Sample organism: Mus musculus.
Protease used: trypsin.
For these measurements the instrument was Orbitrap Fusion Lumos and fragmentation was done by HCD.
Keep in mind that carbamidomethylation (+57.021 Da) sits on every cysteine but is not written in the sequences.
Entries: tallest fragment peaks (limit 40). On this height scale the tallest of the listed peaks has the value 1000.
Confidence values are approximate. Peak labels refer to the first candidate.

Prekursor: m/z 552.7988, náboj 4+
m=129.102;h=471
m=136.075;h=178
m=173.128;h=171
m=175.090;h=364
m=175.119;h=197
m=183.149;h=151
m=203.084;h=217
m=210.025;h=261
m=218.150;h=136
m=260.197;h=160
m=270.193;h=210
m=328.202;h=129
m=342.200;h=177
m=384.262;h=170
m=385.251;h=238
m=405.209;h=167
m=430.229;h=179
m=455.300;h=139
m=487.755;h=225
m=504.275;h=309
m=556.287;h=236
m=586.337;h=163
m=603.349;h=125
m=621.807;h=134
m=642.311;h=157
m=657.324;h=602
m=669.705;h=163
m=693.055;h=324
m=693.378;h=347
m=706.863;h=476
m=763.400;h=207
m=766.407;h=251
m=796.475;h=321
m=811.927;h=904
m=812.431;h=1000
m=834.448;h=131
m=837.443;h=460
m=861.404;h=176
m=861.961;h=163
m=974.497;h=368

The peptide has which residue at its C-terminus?
R = arginine.

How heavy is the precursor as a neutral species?
Take the m/z, subtract 1.00728, multiply what remains by 4, and you get 2207.166 Da.

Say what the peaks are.
y1 +R at 175.12, y3 +TE at 405.21, y4 +V at 504.28, y5 +V at 603.35, y6 +Y at 766.41, y7 +A at 837.44, y8 +H at 974.50, y8^2+ at 487.76, y9^2+ +H at 556.29, y10^2+ +M at 621.81, y11^2+ +A at 657.32, y12^2+ +V at 706.86, y13^2+ +L at 763.40, y14^2+ +P at 811.93, y19^3+ at 693.06, b2 +MA at 203.08, b6 at 586.34, b7^2+ +P at 342.20, b8 +L at 796.48, a2 at 175.09, internal-GVKV at 384.26, Y immonium at 136.08, y14^2+ isotope at 812.43

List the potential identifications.
MAGVKVPLVAMHHAYVVTER (99%)

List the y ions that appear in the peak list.
y1, y3, y4, y5, y6, y7, y8, y9, y10, y11, y12, y13, y14 and y19.

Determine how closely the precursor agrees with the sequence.
The calculated value is m/z 552.8000, and the resulting error is -2.1 ppm.

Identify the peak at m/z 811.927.
For m/z 811.927, the assignment is y14^2+: the last 14 residues (PLVAMHHAYVVTER), charge 2+.